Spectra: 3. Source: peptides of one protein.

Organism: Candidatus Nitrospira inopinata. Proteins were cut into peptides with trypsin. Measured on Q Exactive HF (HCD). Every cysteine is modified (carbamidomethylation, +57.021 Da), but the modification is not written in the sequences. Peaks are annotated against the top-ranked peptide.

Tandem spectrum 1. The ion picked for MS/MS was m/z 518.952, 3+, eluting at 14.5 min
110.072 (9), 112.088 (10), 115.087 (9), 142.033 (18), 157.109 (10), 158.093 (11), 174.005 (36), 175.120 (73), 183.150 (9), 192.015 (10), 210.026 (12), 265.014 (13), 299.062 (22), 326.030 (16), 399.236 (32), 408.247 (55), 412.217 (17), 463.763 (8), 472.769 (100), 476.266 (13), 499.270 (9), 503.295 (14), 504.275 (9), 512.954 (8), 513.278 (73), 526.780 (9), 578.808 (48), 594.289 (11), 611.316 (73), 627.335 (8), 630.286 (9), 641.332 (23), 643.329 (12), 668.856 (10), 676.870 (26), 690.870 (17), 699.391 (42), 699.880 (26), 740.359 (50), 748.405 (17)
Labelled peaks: 175.120 (y1 +R); 503.295 (y4 +QTV); 408.247 (y7^2 +VGR); 472.769 (y8^2 +E); 578.808 (y10^2 +PD); 643.329 (y11^2 +E); 399.236 (b3 +RLE); 611.316 (b5 +PD); 740.359 (b6 +E); 526.780 (b9^2 +VGR); 641.332 (b11^2 +QT); 690.870 (b12^2 +V); 157.109 (y1-H2O); 158.093 (y1-NH3); 699.391 (y6-NH3); 463.763 (y8-H2O^2); 594.289 (b5-NH3); 513.278 (prec-NH3^3); 112.088 (imm(R-NH3))
Rank 1: RLEPDEVGRQTVR 0.99

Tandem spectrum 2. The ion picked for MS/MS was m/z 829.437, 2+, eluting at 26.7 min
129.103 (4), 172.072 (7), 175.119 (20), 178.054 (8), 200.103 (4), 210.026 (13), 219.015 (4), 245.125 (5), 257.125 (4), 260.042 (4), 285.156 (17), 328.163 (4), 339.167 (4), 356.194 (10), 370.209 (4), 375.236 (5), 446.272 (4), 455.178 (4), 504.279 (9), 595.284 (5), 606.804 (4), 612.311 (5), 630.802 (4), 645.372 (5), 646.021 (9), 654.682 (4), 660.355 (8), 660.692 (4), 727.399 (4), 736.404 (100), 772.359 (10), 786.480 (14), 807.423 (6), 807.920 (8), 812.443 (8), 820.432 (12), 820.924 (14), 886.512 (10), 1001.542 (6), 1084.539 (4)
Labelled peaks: 175.119 (y1 +R); 375.236 (y3 +LS); 446.272 (y4 +A); 645.372 (y6 +AQ); 886.512 (y8 +QL); 1001.542 (y9 +D); 736.404 (y13^2); 772.359 (b7); 1084.539 (b10 +QLA); 606.804 (b11^2 +Q); 245.125 (y2-NH3); 727.399 (y13-H2O^2); 820.432 (prec-H2O^2); 820.924 (prec-NH3^2); 200.103 (int(AQ))
Rank 1: ADVTNRDQLAQALSR 0.99

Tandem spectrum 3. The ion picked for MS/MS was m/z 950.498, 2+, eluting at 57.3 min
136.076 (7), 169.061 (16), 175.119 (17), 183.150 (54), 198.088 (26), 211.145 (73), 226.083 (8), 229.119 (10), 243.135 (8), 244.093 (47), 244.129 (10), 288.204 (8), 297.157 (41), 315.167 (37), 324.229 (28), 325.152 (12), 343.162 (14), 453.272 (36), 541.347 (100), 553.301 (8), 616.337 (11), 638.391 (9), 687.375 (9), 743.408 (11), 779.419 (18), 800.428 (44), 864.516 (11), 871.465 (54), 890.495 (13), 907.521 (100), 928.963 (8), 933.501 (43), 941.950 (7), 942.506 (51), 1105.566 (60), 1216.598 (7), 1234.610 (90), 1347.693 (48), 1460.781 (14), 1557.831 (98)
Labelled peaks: 288.204 (y2 +RL); 541.347 (y5 +GPV); 743.408 (y7 +SD); 800.428 (y8 +G); 871.465 (y9 +A); 942.506 (y10 +A); 1105.566 (y11 +Y); 1234.610 (y12 +E); 1347.693 (y13 +I); 1460.781 (y14 +L); 1557.831 (y15 +P); 779.419 (y15^2); 244.093 (b3 +EGG); 343.162 (b4 +V); 553.301 (b6 +PL); 1216.598 (y12-H2O); 169.061 (b2-H2O); 226.083 (b3-H2O); 325.152 (b4-H2O); 315.167 (a4); 183.150 (int(PL-CO)); 211.145 (int(PL)); 243.135 (int(IE)); 324.229 (int(PLI)); 453.272 (int(PLIE)); 616.337 (int(PLIEY)); 687.375 (int(PLIEYA)); 136.076 (imm(Y))
Rank 1: EGGVPLIEYAAGSDGPVRL 0.99

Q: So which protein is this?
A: Glucose-6-phosphate 1-dehydrogenase (zwf, A0A0S4KR21).

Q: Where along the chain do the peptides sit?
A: ADVTNRDQLAQALSR (83-97), RLEPDEVGRQTVR (261-273), EGGVPLIEYAAGSDGPVRL (437-455).

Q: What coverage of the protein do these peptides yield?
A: They account for 47 of the protein's 455 residues (10%).